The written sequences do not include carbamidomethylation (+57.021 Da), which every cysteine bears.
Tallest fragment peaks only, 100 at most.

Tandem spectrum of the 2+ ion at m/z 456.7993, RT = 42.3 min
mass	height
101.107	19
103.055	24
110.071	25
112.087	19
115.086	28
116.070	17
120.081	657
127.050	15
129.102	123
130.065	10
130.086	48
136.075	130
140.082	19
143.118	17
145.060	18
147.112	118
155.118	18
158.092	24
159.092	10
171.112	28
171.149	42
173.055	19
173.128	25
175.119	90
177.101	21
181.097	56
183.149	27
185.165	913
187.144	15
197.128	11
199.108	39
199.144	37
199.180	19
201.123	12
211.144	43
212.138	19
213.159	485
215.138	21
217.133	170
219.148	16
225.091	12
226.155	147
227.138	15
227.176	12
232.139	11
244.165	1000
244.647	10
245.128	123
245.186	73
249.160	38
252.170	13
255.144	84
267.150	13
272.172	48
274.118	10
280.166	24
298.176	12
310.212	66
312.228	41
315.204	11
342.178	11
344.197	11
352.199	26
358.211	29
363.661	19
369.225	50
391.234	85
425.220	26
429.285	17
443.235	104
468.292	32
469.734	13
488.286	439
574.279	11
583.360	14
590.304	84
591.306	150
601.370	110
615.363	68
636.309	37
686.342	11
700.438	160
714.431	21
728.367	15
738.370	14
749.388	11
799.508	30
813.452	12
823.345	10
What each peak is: 147.112: y1+; 244.165: y2+; 391.234: y3+; 488.286: y4+; 244.647: y4++; 601.370: y5+; 700.438: y6+; 799.508: y7+; 213.159: b2+; 312.228: b3+; 129.102: y1-H2O+; 130.086: y1-NH3+; 226.155: y2-H2O+; 227.138: y2-NH3+; 185.165: a2+; 171.149: VV-CO internal; 183.149: LP-CO internal; 199.144: VV internal; 211.144: LP internal; 217.133: PF-CO internal; 245.128: PF internal; 310.212: VLP internal; 342.178: PFP internal; 358.211: LPF internal; 101.107: immonium K; 120.081: immonium F
Suggested sequence: LVVLPFPK
Confidence: confident, 99%
Formula: C47H77N9O9 | Matched intensity: 72% | Source protein: Fetuin-B (FETUB, Q9UGM5) | Location: 353-360 | Organism: Homo sapiens | Stretches of unproven order: none

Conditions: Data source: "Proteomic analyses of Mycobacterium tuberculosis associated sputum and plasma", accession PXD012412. Species listed for the study: Mycobacterium tuberculosis and Homo sapiens. Sample details: material: blood plasma; extract: FASP tryptic digest. Peptides were generated by digestion with trypsin. The fragmentation method was HCD, and the measurements were made on Q Exactive.